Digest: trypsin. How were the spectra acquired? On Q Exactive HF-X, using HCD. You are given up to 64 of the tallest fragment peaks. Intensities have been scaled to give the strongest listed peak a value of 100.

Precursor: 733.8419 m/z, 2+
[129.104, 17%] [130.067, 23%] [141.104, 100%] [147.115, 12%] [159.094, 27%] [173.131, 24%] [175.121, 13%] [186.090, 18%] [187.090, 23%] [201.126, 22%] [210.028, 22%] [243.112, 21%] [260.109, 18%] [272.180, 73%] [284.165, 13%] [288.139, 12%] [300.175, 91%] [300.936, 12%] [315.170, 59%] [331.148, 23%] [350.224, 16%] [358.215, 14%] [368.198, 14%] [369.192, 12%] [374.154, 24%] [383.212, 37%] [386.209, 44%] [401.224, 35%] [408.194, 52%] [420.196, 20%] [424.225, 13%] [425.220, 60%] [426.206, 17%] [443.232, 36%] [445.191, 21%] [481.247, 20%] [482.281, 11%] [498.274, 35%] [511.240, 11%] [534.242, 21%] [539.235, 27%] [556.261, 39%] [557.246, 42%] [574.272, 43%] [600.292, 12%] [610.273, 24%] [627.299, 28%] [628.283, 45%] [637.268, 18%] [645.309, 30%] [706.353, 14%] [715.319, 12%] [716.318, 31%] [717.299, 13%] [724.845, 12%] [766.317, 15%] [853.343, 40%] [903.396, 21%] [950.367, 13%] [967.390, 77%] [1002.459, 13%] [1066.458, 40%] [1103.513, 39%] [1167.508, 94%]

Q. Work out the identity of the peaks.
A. 147.12 y1 | 408.19 y3 | 637.27 y5 | 766.32 y6 | 853.34 y7 | 967.39 y8 | 1066.46 y9 | 1167.51 y10 | 300.18 b2 | 401.22 b3 | 129.10 y1-H2O | 903.40 y8-CH4SO | 950.37 y8-NH3 | 1002.46 y9-CH4SO | 1103.51 y10-CH4SO | 383.21 b3-H2O | 482.28 b4-H2O | 272.18 a2 | 315.17 int. TVN | 159.09 imm(W)

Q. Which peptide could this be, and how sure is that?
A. {"IWTVNSENDM[+15.9949]NK": "99%"}

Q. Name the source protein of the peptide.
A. Glycerophosphoryl diester phosphodiesterase (C122C_0019, A0ABM9V5S4, Leuconostoc gasicomitatum), residues 202 to 213.